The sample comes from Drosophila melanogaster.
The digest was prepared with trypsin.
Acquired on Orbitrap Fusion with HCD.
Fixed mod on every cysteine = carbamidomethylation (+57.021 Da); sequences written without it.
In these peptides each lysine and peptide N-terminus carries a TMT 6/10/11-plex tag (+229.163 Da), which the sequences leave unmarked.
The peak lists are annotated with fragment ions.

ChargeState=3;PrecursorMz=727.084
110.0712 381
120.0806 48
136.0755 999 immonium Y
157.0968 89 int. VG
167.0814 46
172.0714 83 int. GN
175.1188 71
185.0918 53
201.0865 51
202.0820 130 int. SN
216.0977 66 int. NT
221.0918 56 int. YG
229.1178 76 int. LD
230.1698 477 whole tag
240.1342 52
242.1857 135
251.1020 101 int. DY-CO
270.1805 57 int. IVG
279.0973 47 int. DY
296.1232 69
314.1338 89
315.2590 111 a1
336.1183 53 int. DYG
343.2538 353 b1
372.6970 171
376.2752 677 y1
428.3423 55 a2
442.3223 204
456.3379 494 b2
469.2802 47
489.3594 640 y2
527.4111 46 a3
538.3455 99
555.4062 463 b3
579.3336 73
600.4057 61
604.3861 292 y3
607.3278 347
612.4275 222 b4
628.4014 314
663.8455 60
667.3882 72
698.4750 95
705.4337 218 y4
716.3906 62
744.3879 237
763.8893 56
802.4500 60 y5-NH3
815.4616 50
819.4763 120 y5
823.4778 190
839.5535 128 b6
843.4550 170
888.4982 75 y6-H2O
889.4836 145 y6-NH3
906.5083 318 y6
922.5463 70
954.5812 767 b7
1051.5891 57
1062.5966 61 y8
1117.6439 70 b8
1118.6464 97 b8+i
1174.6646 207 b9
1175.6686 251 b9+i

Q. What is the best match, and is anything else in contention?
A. LIVGNLDYGVSNTDIK (99%)

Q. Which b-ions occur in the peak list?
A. b1, b2, b3, b4, b6, b7, b8 and b9.

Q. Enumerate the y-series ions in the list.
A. y1, y2, y3, y4, y5, y6 and y8.